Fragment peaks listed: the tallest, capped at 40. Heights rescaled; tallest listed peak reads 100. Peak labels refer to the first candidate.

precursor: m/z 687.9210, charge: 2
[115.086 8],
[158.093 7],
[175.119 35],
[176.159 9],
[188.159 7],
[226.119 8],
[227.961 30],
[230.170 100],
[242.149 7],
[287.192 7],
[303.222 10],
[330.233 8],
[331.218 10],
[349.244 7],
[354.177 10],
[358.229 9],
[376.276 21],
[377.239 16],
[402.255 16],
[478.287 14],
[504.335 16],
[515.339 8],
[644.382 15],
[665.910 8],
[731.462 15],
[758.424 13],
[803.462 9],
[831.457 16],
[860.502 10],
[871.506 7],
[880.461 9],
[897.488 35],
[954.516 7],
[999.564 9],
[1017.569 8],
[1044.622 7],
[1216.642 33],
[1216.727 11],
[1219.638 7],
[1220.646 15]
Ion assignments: 376.28 [y1 +K[TMT6plex]], 504.34 [y2 +Q], 731.46 [y4 +NL], 860.50 [y5 +E], 1044.62 [y7 +AI], 331.22 [b1 +[TMT6plex]-T], 402.26 [b2 +A], 515.34 [b3 +I], 644.38 [b4 +E], 758.42 [b5 +N], 871.51 [b6 +L], 999.56 [b7 +Q], 478.29 [y6-H2O++], 303.22 [a1], 230.17 [intact tag]
Interpretation: [TMT6plex]-TAIENLQK[TMT6plex], high
Bonds covered: 7 of 7; Protein: Vacuolar protein sorting-associated protein VTA1 homolog (Vta1, Q9W0B3); Organism: Drosophila melanogaster; Observed mass: 1373.827 Da

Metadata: The sample is from Drosophila melanogaster. Sample details: material: embryos; time: 18-24 h after egg laying; extract: anti-HA immunoprecipitation; mixed conditions: BRWD3-HA IP and Oregon-R control IP, 3 replicates each. Enzyme: trypsin. Acquisition details: instrument Orbitrap Fusion, fragmentation HCD.